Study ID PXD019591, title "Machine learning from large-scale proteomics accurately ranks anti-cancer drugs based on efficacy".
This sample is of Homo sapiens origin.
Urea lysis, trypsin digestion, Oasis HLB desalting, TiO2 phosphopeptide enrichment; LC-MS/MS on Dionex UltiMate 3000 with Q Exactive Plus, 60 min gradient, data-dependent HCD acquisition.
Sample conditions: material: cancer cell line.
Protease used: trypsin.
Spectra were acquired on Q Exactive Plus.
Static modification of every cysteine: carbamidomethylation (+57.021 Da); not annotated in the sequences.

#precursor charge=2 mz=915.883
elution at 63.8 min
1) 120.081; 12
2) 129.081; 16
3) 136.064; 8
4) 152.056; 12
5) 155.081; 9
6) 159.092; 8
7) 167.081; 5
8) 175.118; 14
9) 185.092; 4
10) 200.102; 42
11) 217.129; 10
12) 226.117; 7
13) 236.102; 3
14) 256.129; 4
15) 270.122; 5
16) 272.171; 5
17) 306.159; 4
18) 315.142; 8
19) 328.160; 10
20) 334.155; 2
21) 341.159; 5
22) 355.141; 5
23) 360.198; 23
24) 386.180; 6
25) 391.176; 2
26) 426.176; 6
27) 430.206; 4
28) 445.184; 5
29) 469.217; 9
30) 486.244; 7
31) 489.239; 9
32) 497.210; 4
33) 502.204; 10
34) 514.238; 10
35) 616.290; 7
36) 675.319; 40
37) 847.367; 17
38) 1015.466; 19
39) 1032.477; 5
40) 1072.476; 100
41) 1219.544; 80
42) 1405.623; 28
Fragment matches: 120.081: immonium F; 159.092: immonium W; 175.118: y1; 200.102: b3; 306.159: internal WF-CO; 315.142: internal QW; 328.160: b4; 334.155: internal WF; 360.198: y3; 386.180: internal AQW; 391.176: internal WFG; 486.244: a5; 489.239: y4; 497.210: b5-NH3; 514.238: b5; 675.319: y5; 847.367: y7; 1072.476: y10-H3PO4; 1219.544: y11-H3PO4; 1405.623: y12-H3PO4
Likeliest peptide: GAAQWFGVS(+79.97)GDWEGQR - secure, 99%
Calculated monoisotopic mass: 1829.7523 Da | Intensity explained: 72% | Organism: Homo sapiens | Observed mass: 1829.751 Da | Stretches of unproven order: G1-A3, F6-S9, G10-D11, G14-Q15